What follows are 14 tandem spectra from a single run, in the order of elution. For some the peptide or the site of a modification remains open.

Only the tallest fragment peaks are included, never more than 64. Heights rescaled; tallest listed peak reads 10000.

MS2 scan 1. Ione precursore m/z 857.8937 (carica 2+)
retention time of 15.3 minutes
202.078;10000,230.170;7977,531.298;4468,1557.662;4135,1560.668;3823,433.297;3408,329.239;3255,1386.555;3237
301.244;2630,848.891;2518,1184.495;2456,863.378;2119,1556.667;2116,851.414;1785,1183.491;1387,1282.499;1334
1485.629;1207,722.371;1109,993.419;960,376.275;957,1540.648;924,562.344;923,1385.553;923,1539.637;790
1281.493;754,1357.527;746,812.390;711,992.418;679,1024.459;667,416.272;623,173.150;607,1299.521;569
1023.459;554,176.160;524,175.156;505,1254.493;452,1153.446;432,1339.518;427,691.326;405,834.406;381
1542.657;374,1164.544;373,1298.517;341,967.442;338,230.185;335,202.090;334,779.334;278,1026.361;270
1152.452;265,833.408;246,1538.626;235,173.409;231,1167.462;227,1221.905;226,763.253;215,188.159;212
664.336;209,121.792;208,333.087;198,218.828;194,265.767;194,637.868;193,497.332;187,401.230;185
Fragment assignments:
376.28  y1
433.30  y2
562.34  y3
722.37  y4
851.41  y5
1023.46  y7
1183.49  y8
1298.52  y9
1385.55  y10
329.24  b1
416.27  b2
531.30  b3
691.33  b4
863.38  b6
992.42  b7
1152.45  b8
1281.49  b9
833.41  y5-H2O
301.24  a1
333.09  int. DC[Carbamidomethyl]G
230.17  whole tag
834.41  y5-H2O isotope
993.42  b7 isotope
1024.46  y7 isotope
1153.45  b8 isotope
1184.50  y8 isotope
1282.50  b9 isotope
1299.52  y9 isotope
1386.56  y10 isotope
First choice: [TMT6plex]-VSDC[Carbamidomethyl]GDEC[Carbamidomethyl]EGK[TMT6plex] via the M+1 peak
Conf.: 99%
Mods: a TMT 6/10/11-plex tag on the N-terminus, carbamidomethylation on C4, carbamidomethylation on C8 and a TMT 6/10/11-plex tag on K11

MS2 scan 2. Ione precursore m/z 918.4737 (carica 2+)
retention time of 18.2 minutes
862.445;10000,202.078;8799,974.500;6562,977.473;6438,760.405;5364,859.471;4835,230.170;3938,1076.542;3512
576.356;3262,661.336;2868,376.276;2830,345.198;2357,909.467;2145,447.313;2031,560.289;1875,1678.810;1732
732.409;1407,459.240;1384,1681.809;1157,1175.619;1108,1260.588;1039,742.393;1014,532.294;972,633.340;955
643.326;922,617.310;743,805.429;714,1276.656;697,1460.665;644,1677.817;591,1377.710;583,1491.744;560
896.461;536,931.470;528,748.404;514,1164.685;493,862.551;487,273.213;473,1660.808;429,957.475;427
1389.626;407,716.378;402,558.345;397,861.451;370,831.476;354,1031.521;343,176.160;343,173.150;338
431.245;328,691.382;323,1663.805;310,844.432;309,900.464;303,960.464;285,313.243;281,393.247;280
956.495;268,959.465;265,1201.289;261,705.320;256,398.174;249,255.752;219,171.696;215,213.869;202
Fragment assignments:
376.28  y1
447.31  y2
576.36  y3
691.38  y4
748.40  y5
805.43  y6
862.45  y7
977.47  y8
1076.54  y9
1175.62  y10
1276.66  y11
1377.71  y12
1491.74  y13
345.20  b1
459.24  b2
560.29  b3
661.34  b4
760.41  b5
859.47  b6
974.50  b7
1031.52  b8
1260.59  b11
1389.63  b12
1460.67  b13
558.35  y3-H2O
844.43  y7-H2O
959.47  y8-H2O
643.33  b4-H2O
742.39  b5-H2O
956.50  b7-H2O
957.48  b7-NH3
431.25  a2
532.29  a3
633.34  a4
732.41  a5
831.48  a6
909.47  precursor-H2O^2+
230.17  whole tag
960.46  y8-H2O isotope
First choice: [TMT6plex]-DNTTVVN[Deamidated]GGGDEAK[TMT6plex]
Conf.: 99%
Mods: a TMT 6/10/11-plex tag on the N-terminus, deamidation on N7 and a TMT 6/10/11-plex tag on K14

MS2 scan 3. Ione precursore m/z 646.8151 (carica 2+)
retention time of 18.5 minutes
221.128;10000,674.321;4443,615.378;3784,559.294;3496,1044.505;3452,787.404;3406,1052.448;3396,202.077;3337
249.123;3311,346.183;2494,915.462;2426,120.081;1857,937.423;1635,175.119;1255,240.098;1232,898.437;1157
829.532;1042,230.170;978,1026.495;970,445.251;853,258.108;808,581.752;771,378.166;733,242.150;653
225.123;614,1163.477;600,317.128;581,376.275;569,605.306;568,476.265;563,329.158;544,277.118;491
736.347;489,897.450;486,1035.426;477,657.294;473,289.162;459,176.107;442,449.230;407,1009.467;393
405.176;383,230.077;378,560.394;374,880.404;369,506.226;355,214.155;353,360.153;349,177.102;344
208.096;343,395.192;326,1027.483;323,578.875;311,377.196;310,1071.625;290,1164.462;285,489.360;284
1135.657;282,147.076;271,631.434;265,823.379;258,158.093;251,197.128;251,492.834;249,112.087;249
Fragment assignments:
175.12  y1
289.16  y3
346.18  y4
445.25  y5
559.29  y6
674.32  y7
787.40  y8
915.46  y9
1044.51  y10
249.12  b2
378.17  b3
506.23  b4
158.09  y1-NH3
329.16  y4-NH3
657.29  y7-NH3
897.45  y9-H2O
898.44  y9-NH3
449.23  y9-H2O^2+
1026.50  y10-H2O
1027.48  y10-NH3
360.15  b3-H2O
221.13  a2
214.16  int. QI-CO
230.08  int. DN
240.10  int. EQ-H2O
242.15  int. QI
258.11  int. EQ
277.12  int. FE
405.18  int. FEQ
112.09  imm. R-NH3
120.08  imm. F
First choice: TFEQIDNVGGGR
Conf.: 99%
Mods: none

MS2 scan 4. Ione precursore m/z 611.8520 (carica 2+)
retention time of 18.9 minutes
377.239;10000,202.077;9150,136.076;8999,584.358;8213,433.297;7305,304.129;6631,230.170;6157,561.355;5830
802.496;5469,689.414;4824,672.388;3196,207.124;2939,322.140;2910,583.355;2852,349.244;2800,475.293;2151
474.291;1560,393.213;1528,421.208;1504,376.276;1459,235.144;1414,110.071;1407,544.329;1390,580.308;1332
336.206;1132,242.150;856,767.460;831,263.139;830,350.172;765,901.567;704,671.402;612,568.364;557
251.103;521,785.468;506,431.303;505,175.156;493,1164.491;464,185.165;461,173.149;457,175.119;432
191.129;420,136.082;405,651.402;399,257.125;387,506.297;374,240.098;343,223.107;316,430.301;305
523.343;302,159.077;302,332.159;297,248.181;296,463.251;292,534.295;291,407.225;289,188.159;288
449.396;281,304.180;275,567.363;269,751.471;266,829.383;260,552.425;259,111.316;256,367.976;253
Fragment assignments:
376.28  y1
433.30  y2
561.36  y3
689.41  y4
802.50  y5
901.57  y6
159.08  b2
322.14  b3
421.21  b4
534.30  b5
544.33  y3-NH3
671.40  y4-H2O
672.39  y4-NH3
785.47  y5-NH3
304.13  b3-H2O
393.21  a4
506.30  a5
223.11  int. SY-CO
235.14  int. YV-CO
242.15  int. LQ
251.10  int. SY
257.13  int. QQ
263.14  int. YV
332.16  int. SYV-H2O
350.17  int. SYV
463.25  int. SYVL
136.08  imm. Y
230.17  whole tag
First choice: ASYVLQQGK[TMT6plex]
Conf.: 99%
Mods: a TMT 6/10/11-plex tag on K9

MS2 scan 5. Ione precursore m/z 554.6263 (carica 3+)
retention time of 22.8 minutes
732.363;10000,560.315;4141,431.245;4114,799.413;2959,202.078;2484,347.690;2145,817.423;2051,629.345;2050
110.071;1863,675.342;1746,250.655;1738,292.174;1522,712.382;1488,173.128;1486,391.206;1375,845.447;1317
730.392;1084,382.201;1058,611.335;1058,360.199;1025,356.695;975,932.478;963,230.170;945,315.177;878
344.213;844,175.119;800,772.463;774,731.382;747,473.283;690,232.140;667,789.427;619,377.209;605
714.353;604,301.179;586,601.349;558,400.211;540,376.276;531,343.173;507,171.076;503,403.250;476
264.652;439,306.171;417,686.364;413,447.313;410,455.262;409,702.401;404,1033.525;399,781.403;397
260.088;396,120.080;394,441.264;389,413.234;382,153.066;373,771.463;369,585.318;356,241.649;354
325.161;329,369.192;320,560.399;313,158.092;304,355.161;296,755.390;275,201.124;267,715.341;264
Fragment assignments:
175.12  y1
232.14  y2
360.20  y3
473.28  y4
560.32  y5
675.34  y6
732.36  y7
845.45  y8
932.48  y9
1033.53  y10
344.21  b1
431.25  b2
629.35  b4
730.39  b5
817.42  b6
158.09  y1-NH3
343.17  y3-NH3
714.35  y7-H2O
715.34  y7-NH3
413.23  b2-H2O
611.34  b4-H2O
712.38  b5-H2O
799.41  b6-H2O
403.25  a2
601.35  a4
702.40  a5
789.43  a6
173.13  int. SI-CO
201.12  int. SI
260.09  int. GN[Deamidated]S
230.17  whole tag
First choice: [TMT6plex]-NSPTTSIGN[Deamidated]SLQGR
Conf.: 99%
Mods: a TMT 6/10/11-plex tag on the N-terminus and deamidation on N9

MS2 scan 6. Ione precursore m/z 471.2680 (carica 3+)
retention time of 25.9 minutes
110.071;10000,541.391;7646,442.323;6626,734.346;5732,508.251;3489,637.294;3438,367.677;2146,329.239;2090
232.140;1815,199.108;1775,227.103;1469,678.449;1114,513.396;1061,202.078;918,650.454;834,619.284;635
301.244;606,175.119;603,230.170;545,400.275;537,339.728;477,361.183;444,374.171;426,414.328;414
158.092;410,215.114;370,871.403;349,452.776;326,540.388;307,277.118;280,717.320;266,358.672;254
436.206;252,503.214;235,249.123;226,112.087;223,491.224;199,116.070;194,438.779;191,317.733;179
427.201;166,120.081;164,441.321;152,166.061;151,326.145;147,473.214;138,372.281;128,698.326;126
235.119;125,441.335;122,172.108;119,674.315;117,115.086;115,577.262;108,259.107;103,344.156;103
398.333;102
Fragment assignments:
175.12  y1
232.14  y2
361.18  y3
508.25  y4
637.29  y5
734.35  y6
367.68  y6^2+
871.40  y7
436.21  y7^2+
329.24  b1
442.32  b2
541.39  b3
678.45  b4
339.73  b4^2+
452.78  b6^2+
158.09  y1-NH3
215.11  y2-NH3
344.16  y3-NH3
491.22  y4-NH3
619.28  y5-H2O
717.32  y6-NH3
358.67  y6-H2O^2+
427.20  y7-H2O^2+
301.24  a1
414.33  a2
513.40  a3
650.45  a4
199.11  int. PE-CO
227.10  int. PE
235.12  int. HP
249.12  int. EF-CO
259.11  int. EF-H2O
277.12  int. EF
374.17  int. PEF
503.21  int. PEFE
110.07  imm. H
112.09  imm. R-NH3
120.08  imm. F
230.17  whole tag
First choice: [TMT6plex]-VLVHPEFEGR
Conf.: 99%
Mods: a TMT 6/10/11-plex tag on the N-terminus

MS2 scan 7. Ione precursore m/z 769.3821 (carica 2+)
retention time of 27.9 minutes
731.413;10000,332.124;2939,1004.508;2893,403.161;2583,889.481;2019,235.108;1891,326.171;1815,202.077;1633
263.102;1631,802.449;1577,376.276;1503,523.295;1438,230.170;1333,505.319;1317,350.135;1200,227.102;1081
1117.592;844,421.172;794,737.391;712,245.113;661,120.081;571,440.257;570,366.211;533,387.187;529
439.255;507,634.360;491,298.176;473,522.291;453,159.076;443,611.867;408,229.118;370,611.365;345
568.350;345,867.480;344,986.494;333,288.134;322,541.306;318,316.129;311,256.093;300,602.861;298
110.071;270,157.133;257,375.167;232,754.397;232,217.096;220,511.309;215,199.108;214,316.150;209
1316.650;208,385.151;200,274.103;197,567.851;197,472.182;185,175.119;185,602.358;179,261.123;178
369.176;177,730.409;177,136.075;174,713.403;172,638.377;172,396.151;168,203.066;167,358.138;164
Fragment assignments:
376.28  y1
505.32  y2
634.36  y3
731.41  y4
802.45  y5
889.48  y6
1004.51  y7
1117.59  y8
263.10  b2
350.14  b3
421.17  b4
713.40  y4-H2O
986.49  y7-H2O
332.12  b3-H2O
403.16  b4-H2O
235.11  a2
159.08  int. SA
199.11  int. PE-CO
203.07  int. DS
227.10  int. PE
229.12  int. ID
256.09  int. DSA-H2O
274.10  int. DSA
316.15  int. IDS
387.19  int. SAID
120.08  imm. F
230.17  whole tag
First choice: DFSAIDSAPEEK[TMT6plex]
Conf.: 99%
Mods: a TMT 6/10/11-plex tag on K12

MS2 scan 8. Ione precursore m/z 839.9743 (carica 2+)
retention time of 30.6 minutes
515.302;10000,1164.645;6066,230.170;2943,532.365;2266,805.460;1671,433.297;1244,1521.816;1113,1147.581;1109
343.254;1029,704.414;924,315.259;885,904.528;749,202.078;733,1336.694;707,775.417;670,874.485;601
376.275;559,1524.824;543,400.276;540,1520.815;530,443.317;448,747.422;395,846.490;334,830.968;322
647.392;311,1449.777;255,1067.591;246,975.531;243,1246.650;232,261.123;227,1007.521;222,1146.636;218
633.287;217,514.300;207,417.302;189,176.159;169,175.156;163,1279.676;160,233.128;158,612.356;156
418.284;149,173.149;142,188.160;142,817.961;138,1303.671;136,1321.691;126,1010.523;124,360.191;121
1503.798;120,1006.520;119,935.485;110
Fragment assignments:
376.28  y1
433.30  y2
647.39  y4
704.41  y5
805.46  y6
904.53  y7
1067.59  y8
1164.65  y9
1279.68  y10
1336.69  y11
343.25  b1
400.28  b2
515.30  b3
612.36  b4
775.42  b5
874.49  b6
975.53  b7
1246.65  b10
1303.67  b11
1146.64  y9-H2O
315.26  a1
747.42  a5
846.49  a6
830.97  precursor-H2O^2+
233.13  int. PY-CO
261.12  int. PY
360.19  int. PYV
230.17  whole tag
First choice: [TMT6plex]-IGDPYVTGE[Methyl]AGK[TMT6plex]
Conf.: 90%
Mods: a TMT 6/10/11-plex tag on the N-terminus, methylation on E9 and a TMT 6/10/11-plex tag on K12

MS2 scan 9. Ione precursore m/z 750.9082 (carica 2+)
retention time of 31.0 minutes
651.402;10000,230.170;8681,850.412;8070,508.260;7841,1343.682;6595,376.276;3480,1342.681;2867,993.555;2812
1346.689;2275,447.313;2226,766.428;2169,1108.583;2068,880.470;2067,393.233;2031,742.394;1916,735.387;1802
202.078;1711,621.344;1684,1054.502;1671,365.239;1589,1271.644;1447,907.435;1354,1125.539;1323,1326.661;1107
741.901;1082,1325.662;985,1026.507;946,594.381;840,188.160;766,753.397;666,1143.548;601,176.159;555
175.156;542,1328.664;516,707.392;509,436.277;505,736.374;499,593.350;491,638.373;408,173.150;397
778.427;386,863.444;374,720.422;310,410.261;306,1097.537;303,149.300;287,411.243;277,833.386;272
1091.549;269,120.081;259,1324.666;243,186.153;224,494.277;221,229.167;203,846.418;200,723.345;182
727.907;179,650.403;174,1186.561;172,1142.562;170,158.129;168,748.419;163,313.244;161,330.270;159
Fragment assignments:
376.28  y1
447.31  y2
594.38  y3
651.40  y4
766.43  y5
880.47  y6
993.56  y7
1108.58  y8
393.23  b1
508.26  b2
621.34  b3
735.39  b4
850.41  b5
907.44  b6
1054.50  b7
1125.54  b8
863.44  y6-NH3
1091.55  y8-NH3
833.39  b5-NH3
365.24  a1
593.35  a3
707.39  a4
1026.51  a7
741.90  precursor-H2O^2+
742.39  precursor-NH3^2+
120.08  imm. F
230.17  whole tag
First choice: [TMT6plex]-YDLNN[Deamidated]GFAK[TMT6plex]
Conf.: 99%
Mods: a TMT 6/10/11-plex tag on the N-terminus, deamidation on N5 and a TMT 6/10/11-plex tag on K9

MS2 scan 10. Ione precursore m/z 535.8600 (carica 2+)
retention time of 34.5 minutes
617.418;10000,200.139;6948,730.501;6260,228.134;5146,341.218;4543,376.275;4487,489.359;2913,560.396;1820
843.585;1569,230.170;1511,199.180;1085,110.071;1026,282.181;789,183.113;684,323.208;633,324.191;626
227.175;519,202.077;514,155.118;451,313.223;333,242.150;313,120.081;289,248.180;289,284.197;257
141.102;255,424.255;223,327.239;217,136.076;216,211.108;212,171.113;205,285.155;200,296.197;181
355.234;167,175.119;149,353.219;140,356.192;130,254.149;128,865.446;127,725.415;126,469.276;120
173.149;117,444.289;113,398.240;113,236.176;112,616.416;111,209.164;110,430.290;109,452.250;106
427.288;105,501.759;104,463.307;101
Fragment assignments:
376.28  y1
489.36  y2
560.40  y3
617.42  y4
730.50  y5
843.59  y6
228.13  b2
341.22  b3
211.11  b2-NH3
323.21  b3-H2O
324.19  b3-NH3
200.14  a2
313.22  a3
171.11  int. LG
199.18  int. LL-CO
227.18  int. LL
242.15  int. LGA
284.20  int. LLG
355.23  int. LLGA
230.17  whole tag
First choice: NLLLGAIK[TMT6plex]
Conf.: 99%
Mods: a TMT 6/10/11-plex tag on K8

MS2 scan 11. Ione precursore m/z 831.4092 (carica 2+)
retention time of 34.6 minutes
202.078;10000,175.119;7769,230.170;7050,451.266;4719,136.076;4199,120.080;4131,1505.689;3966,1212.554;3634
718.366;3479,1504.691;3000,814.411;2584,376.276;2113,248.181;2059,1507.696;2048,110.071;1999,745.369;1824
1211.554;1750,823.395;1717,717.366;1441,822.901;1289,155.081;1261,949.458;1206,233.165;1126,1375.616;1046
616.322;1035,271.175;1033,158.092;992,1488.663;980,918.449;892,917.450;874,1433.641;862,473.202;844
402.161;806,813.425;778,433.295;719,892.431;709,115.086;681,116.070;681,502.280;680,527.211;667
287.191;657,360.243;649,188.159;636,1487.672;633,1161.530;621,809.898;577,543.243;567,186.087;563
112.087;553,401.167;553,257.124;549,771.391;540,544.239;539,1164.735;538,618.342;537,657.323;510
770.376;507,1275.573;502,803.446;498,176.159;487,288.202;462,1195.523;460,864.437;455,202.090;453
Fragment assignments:
175.12  y1
288.20  y2
451.27  y3
770.38  y6
917.45  y7
1375.62  y11
287.19  b1
502.28  b3
616.32  b4
745.37  b5
892.43  b6
949.46  b7
1211.55  b9
1487.67  b11
158.09  y1-NH3
271.18  y2-NH3
360.24  a2
717.37  a5
864.44  a6
822.90  precursor-NH3^2+
112.09  imm. R-NH3
120.08  imm. F
136.08  imm. Y
230.17  whole tag
918.45  y7 isotope
1488.66  b11 isotope
First choice: [TMT6plex]-GTNNEFGFDYLR
Conf.: 99%
Mods: a TMT 6/10/11-plex tag on the N-terminus

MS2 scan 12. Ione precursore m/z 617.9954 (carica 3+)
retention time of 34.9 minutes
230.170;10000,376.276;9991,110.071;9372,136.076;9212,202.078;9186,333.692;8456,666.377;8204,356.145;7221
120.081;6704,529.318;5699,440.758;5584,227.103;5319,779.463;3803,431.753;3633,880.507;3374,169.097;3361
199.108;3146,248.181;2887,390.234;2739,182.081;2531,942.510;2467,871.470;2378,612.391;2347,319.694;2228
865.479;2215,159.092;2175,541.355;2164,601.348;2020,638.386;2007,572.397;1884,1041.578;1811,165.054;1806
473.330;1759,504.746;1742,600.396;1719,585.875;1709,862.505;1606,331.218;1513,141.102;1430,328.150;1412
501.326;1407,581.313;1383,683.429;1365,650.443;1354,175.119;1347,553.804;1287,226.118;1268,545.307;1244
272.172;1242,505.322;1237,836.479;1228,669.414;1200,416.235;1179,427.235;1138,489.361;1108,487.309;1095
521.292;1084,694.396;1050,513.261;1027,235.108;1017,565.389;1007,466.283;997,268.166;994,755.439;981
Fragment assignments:
182.08  y1
331.22  b1
541.36  b3
612.39  b4
669.41  b5
871.47  b7
942.51  b8
1041.58  b9
136.08  imm. Y
230.17  whole tag
First choice: [TMT6plex]-TPLAGSDAVYAQPAVY
Conf.: 90%
Mods: a TMT 6/10/11-plex tag on the N-terminus

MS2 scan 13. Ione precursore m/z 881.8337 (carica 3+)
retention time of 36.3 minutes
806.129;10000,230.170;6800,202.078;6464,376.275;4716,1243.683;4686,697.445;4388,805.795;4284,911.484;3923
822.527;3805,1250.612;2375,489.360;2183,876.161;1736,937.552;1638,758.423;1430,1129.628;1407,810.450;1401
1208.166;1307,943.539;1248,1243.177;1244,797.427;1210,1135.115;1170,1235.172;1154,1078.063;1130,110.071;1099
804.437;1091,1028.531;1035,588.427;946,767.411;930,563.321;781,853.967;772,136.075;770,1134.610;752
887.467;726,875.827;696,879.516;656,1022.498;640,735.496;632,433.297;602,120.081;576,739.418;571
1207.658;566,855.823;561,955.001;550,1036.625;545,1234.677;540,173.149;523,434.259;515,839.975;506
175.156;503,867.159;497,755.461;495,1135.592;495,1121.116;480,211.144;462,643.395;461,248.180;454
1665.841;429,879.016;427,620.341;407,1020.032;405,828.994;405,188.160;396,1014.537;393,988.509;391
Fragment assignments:
376.28  y1
489.36  y2
588.43  y3
735.50  y4
822.53  y5
937.55  y6
1036.63  y7
697.45  y8^2+
879.02  y11^2+
943.54  y12^2+
805.80  y15^3+
643.40  b4
758.42  b5
887.47  b6
988.51  b7
1135.59  b8
1250.61  b9
804.44  b10^2+
853.97  b11^2+
911.48  b12^2+
955.00  b13^2+
1028.53  b14^2+
1078.06  b15^2+
1134.61  b16^2+
875.83  precursor-H2O^3+
876.16  precursor-NH3^3+
120.08  imm. F
230.17  whole tag
806.13  y15^3+ isotope
879.52  y11^2+ isotope
1135.12  b16^2+ isotope
First choice: LDGK[TMT6plex]DETFDK[TMT6plex]VDSFVIK[TMT6plex]
Conf.: 99%
Mods: a TMT 6/10/11-plex tag on K4, a TMT 6/10/11-plex tag on K10 and a TMT 6/10/11-plex tag on K17

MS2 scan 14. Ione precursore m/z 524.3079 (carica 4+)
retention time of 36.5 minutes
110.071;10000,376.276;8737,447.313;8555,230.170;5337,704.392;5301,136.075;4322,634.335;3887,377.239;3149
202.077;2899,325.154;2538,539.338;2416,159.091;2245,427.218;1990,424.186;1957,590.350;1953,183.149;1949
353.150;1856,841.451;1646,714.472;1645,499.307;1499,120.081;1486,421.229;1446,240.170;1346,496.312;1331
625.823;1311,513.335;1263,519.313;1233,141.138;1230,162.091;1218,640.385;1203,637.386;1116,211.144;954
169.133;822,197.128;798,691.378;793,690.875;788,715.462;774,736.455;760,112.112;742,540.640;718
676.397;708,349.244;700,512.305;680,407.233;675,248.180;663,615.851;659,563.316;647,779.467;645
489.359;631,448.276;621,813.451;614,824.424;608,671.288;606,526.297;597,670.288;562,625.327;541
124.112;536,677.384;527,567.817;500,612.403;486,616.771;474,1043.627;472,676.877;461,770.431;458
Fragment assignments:
376.28  y1
447.31  y2
714.47  y5
1043.63  y8
377.24  b1
448.28  b2
519.31  b3
590.35  b4
704.39  b5
841.45  b6
421.23  b6^2+
526.30  b8^2+
634.34  b10^2+
690.88  b11^2+
824.42  b6-NH3
567.82  b9-H2O^2+
625.33  b10-H2O^2+
625.82  b10-NH3^2+
349.24  a1
676.40  a5
813.45  a6
169.13  int. T[Dehydrated]I-CO
183.15  int. PL-CO
197.13  int. T[Dehydrated]I
211.14  int. PL
427.22  int. PLTD
110.07  imm. H
120.08  imm. F
230.17  whole tag
691.38  b11^2+ isotope
First choice: [TMT6plex]-FAAANHPLTDLAT[Dehydrated]IAK[TMT6plex]
Conf.: 80%

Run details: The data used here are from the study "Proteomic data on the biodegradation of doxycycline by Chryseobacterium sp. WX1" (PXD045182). The sample was obtained from Chryseobacterium sp. P567. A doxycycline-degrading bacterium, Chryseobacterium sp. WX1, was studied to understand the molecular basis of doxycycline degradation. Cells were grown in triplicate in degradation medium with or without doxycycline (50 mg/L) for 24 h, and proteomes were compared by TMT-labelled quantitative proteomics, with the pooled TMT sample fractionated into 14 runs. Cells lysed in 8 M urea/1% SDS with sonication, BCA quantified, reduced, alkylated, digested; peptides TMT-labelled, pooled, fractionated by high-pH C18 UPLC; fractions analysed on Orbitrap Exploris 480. Sample details: strain: WX1; material: cells; time: 24 h; medium: doxycycline degradation medium. The digestion used trypsin. These are HCD spectra acquired on Orbitrap Exploris 480.